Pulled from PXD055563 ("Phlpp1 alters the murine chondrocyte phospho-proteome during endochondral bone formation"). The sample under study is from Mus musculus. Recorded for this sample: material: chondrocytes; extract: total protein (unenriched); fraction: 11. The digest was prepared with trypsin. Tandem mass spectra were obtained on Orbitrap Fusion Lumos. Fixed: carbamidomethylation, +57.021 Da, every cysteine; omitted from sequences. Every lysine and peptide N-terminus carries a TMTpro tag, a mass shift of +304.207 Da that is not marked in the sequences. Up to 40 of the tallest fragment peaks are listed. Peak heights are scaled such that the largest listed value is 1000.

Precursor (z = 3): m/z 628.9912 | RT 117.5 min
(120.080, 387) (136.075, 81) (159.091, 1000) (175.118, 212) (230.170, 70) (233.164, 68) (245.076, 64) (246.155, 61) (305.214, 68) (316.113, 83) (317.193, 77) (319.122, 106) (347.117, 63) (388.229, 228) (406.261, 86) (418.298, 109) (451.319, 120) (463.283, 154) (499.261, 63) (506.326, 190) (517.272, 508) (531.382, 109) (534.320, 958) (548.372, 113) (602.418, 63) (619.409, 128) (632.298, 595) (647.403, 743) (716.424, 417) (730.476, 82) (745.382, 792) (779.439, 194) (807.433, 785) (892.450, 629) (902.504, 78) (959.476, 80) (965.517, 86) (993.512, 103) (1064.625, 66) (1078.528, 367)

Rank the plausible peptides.
TGALCWFLDEAAAR (confidence 99%)

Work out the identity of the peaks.
159.091: immonium W, 534.320: b3, 745.382: y7, 807.433: b5, 647.403: b4, 892.450: y8, 632.298: y6, 517.272: y5, 120.080: immonium F, 1078.528: y9, 388.229: y4, 175.118: y1, 779.439: a5, 506.326: a3, 463.283: b2, 619.409: a4, 319.122: CW-CO internal, 993.512: b6, 965.517: a6, 406.261: b1, 316.113: DEA internal, 317.193: y3, 305.214: cleaved tag, 245.076: DE internal, 347.117: CW internal, 499.261: y5-H2O, 246.155: y2

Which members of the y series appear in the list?
y1, y2, y3, y4, y5, y6, y7, y8 and y9.

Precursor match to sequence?
The m/z should be 628.9914 in theory, so the error is -0.4 ppm.

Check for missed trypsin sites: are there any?
The peptide contains none.

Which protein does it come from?
6-phosphogluconolactonase (Pgls, Q9CQ60), residues 232 to 245.